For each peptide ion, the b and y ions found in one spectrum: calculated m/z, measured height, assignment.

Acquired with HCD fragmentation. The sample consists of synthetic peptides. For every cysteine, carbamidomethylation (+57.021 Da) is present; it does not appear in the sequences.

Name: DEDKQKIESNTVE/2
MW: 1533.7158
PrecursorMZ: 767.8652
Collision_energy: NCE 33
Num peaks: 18
148.060 69 y1
245.077 100 b2
247.129 79 y2
360.104 36 b3
488.199 33 b4
493.743 12 b8++
537.259 17 b9++
594.281 21 b10++
616.257 84 b5
644.804 47 b11++
744.352 42 b6
857.436 57 b7
919.473 15 y8
986.479 56 b8
1047.532 9 y9
1073.511 22 b9
1187.554 15 b10
1288.602 9 b11

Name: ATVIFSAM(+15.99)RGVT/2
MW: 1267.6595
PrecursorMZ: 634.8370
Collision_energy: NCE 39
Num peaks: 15
120.066 16 y1
173.092 91 b2
219.134 4 y2
272.160 65 b3
385.245 16 b4
432.257 22 y4
442.718 2 y8++
575.308 1 b11++
579.292 12 y5
650.329 26 y6
737.361 100 y7
884.429 84 y8
997.514 23 y9
1050.540 3 b10
1096.582 3 y10

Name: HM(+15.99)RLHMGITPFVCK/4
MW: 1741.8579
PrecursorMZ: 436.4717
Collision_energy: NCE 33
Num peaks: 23
147.113 21 y1
221.105 2 b3++
274.800 1 b6+++
277.647 1 b4++
285.102 2 b2
293.807 5 b7+++
307.143 66 y2
325.670 34 y5++
346.176 23 b5++
365.185 3 b9+++
376.194 2 y6++
397.536 2 b10+++
406.212 41 y3
411.697 11 b6++
440.207 100 b7++
441.203 16 b3
496.749 31 b8++
547.273 10 b9++
553.280 38 y4
554.287 11 b4
650.333 36 y5
691.346 5 b5
879.408 3 b7

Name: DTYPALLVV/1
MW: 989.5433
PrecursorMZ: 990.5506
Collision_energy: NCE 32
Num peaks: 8
217.082 12 b2
217.155 12 y2
380.145 39 b3
477.198 52 b4
548.235 75 b5
661.319 100 b6
774.403 47 b7
873.472 10 b8

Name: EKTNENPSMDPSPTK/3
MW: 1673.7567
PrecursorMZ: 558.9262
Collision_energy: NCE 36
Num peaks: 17
147.113 7 y1
248.160 7 y2
258.145 5 b2
265.153 4 y5++
345.213 53 y3
359.193 2 b3
432.245 14 y4
473.235 3 b4
480.229 8 y9++
529.298 100 y5
602.278 7 b5
644.325 14 y6
716.321 15 b6
775.365 20 y7
862.398 18 y8
900.406 2 b8
959.450 14 y9

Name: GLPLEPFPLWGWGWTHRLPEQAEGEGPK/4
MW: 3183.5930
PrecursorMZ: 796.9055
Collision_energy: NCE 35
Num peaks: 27
147.113 23 y1
171.113 23 b2
244.166 21 y2
268.166 25 b3
301.187 73 y3
381.250 8 b4
430.230 10 y4
487.251 43 y5
510.292 11 b5
616.294 23 y6
687.331 20 y7
724.368 18 y13++
741.024 7 y19+++
774.892 35 y14++
811.070 18 y21+++
815.389 19 y8
867.932 23 y15++
896.442 82 y16++
989.482 28 y17++
1017.993 100 y18++
1041.485 37 y10
1111.032 56 y19++
1154.569 10 y11
1167.574 16 y20++
1216.101 46 y21++
1289.635 13 y22++
1548.776 10 y14

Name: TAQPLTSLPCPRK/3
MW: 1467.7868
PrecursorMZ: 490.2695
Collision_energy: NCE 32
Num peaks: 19
147.113 5 y1
173.092 24 b2
301.151 6 b3
329.179 22 y5++
385.721 3 y6++
400.267 12 y3
429.237 5 y7++
479.761 14 y8++
536.303 9 y9++
560.297 7 y4
584.829 37 y10++
612.335 12 b6
657.350 100 y5
699.367 2 b7
770.434 11 y6
857.466 19 y7
958.514 33 y8
1071.598 9 y9
1168.651 2 y10

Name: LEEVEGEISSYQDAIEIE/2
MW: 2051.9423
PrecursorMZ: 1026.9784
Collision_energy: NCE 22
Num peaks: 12
148.060 25 y1
243.134 13 b2
261.145 85 y2
372.177 24 b3
390.187 54 y3
471.245 21 b4
786.352 63 b7
899.436 100 b8
986.468 28 b9
1267.605 45 y11
1550.686 20 b14
1663.770 29 b15

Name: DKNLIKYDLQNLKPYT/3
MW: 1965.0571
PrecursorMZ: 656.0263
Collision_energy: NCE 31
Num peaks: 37
120.066 24 y1
244.129 46 b2
283.129 17 y2
358.172 23 b3
368.205 2 y6++
380.182 100 y3
432.235 4 y7++
438.253 4 b7++
471.256 20 b4
488.777 2 y8++
495.766 18 b8++
508.277 31 y4
552.308 7 b9++
584.340 25 b5
616.338 25 b10++
621.361 19 y5
673.359 10 b11++
691.869 16 y11++
712.435 6 b6
729.901 5 b12++
735.404 25 y6
748.411 17 y12++
793.949 4 b13++
804.953 10 y13++
842.475 3 b14++
861.975 22 y14++
863.462 11 y7
924.007 5 b15++
976.546 5 y8
990.525 8 b8
1091.573 4 y9
1103.609 7 b9
1231.668 4 b10
1254.636 6 y10
1382.731 3 y11
1458.795 2 b12
1495.816 1 y12